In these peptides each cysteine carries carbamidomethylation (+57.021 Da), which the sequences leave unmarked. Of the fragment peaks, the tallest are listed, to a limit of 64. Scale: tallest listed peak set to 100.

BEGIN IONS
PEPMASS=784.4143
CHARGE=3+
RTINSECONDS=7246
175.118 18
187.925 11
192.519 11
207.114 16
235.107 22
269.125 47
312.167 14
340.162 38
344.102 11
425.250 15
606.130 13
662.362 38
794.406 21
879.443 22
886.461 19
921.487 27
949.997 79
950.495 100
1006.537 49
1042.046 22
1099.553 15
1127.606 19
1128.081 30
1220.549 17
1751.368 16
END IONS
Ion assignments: {"y1": 175.118, "b3": 269.125, "a4": 312.167, "b4": 340.162, "y7": 879.443, "y16 2+": 921.487, "y17 2+": 949.997, "y17 2+ isotope": 950.495, "y18 2+": 1006.537, "y19 2+": 1042.046, "y21 2+": 1127.606, "y10": 1220.549}
Call: PGNALGAALPLRPEDMTPEFVR (90%)
Mods: none
Elemental formula: C104H167N29O31S
Calculated monoisotopic mass: 2350.2104 Da
Precursor mass error: +4.6 ppm
Cleavages seen: 8 of 21
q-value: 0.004
Source protein: Phosphomethylpyrimidine synthase (thiC, Q1LS28)
Protein positions: 181-202
Organism: Cupriavidus metallidurans
Specificity: one end was not made by the enzyme
Stretches of unproven order: G2-N3, A7-R12, P13-D15, M16-V21

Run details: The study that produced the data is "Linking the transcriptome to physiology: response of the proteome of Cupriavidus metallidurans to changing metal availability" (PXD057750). The sample was sourced from Cupriavidus metallidurans CH34. Proteins were proteolysed with trypsin. Fragmentation by HCD; spectra measured on Orbitrap Exploris 480.